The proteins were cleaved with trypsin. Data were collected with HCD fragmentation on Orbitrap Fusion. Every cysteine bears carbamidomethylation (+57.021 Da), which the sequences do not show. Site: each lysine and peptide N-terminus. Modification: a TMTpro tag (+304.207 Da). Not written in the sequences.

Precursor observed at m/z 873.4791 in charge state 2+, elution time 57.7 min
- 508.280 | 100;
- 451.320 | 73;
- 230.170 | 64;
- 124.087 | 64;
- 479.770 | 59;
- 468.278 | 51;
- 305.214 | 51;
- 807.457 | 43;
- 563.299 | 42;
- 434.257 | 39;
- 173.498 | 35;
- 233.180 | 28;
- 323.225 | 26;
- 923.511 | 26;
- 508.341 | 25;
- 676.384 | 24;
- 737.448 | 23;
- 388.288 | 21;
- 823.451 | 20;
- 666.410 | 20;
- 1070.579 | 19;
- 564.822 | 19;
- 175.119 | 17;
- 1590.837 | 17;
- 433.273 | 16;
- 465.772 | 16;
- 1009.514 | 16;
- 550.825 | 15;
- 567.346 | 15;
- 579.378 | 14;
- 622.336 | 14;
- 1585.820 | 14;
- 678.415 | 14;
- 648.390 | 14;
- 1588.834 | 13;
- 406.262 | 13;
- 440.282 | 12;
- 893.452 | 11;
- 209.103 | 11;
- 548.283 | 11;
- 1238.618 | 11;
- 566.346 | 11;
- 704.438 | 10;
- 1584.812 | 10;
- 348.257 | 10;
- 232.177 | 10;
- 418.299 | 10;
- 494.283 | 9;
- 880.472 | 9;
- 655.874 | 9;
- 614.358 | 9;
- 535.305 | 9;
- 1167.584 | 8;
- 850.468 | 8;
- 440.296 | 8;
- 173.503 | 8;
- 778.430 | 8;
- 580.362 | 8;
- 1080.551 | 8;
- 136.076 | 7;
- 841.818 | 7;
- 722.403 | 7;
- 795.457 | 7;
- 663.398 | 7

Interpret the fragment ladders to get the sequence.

Given a precursor m/z of 873.4791 and a charge of 2+, the neutral mass equals 1744.944 Da.

y ions, from the C-terminus, starting at water plus a proton (19.018):
y1 451.320: +432.302 = K(+304.21)
y2 508.341: +57.021 = G
y3 579.378: +71.037 = A
y4 666.410: +87.032 = S
y5 737.448: +71.038 = A
y(n) 923.511: +186.063 = a gap that could be W, or A + D, or E + G
y(n) 1070.579: +147.068 = F
The gap from the last y ion to the whole peptide (MH+) is 675.37, which corresponds to a gap (residues unknown)

From the N-terminus, the b series, with one proton (1.007) as its origin:
b1 434.257: +433.250 = E with the terminal +304.21
b2 563.299: +129.042 = E
b3 676.384: +113.085 = L/I
b4 823.451: +147.067 = F
b5 880.472: +57.021 = G
b6 1009.514: +129.042 = E
b7 1080.551: +71.037 = A
b8 1167.584: +87.033 = S
b9 1238.618: +71.034 = A
From the last b ion up to MH+ less water: 489.32 = a gap that could be G + K(+304.21)

Answer: the peptide is EELFGEASAGK, with calculated mass 1744.949 Da. The ladders do not distinguish L from I.

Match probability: 99%
Assignments: 451.320 y1, 508.341 y2, 579.378 y3, 666.410 y4, 737.448 y5, 923.511 y7, 1070.579 y8, 434.257 b1, 563.299 b2, 676.384 b3, 823.451 b4, 880.472 b5, 1009.514 b6, 1080.551 b7, 1167.584 b8, 1238.618 b9, 406.262 a1, 535.305 a2, 648.390 a3, 795.457 a4, 305.214 whole tag